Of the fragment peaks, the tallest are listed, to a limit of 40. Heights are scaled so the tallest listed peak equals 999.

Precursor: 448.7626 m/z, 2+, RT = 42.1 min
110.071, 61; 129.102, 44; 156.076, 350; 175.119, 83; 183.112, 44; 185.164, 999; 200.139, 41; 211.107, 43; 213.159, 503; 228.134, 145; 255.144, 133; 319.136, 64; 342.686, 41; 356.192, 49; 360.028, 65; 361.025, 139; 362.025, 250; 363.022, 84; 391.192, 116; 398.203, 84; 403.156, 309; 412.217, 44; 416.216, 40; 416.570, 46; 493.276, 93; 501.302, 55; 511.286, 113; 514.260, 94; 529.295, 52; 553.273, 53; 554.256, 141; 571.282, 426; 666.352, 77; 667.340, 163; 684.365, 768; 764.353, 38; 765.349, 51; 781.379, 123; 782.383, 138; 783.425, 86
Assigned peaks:
| m/z | ion |
|---|---|
| 156.08 | y1 |
| 255.14 | y2 |
| 356.19 | y3 |
| 514.26 | y5 |
| 571.28 | y6 |
| 684.37 | y7 |
| 342.69 | y7(2+) |
| 783.43 | y8 |
| 213.16 | b2 |
| 553.27 | y6-H2O |
| 666.35 | y7-H2O |
| 185.16 | a2 |
| 228.13 | internal LGG |
| 110.07 | immonium H |
Likeliest peptide: IVLGGTTVH (confident)
Precursor mass error: -2.3 ppm; Explained intensity: 61%; Cleavages seen: 7 of 8; Protein's organism: Homo sapiens; Measured neutral mass: 895.511 Da; Stretches of unproven order: G5-T6

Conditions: The sample is from Homo sapiens. Spectra were acquired by HCD fragmentation.